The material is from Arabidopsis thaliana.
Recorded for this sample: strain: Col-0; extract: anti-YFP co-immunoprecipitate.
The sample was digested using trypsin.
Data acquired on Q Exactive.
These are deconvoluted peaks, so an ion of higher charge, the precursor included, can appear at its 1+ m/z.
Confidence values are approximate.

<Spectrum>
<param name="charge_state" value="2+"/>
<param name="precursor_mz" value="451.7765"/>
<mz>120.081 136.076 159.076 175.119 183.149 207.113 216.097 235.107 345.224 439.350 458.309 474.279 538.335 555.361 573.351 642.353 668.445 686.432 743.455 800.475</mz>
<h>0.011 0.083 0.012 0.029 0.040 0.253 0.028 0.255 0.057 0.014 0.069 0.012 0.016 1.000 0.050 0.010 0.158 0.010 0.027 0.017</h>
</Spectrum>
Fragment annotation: 136.076 = imm. Y, 175.119 = y1+, 207.113 = a2+, 235.107 = b2+, 345.224 = y3+, 458.309 = y4+, 538.335 = y5-NH3+, 555.361 = y5+, 668.445 = y6+
Hits:
1. AYLPIGIR (99%)
Precursor error: -0.1 ppm | Intensity explained: 89% | Residues the ladder does not order: A1-Y2, G6-I7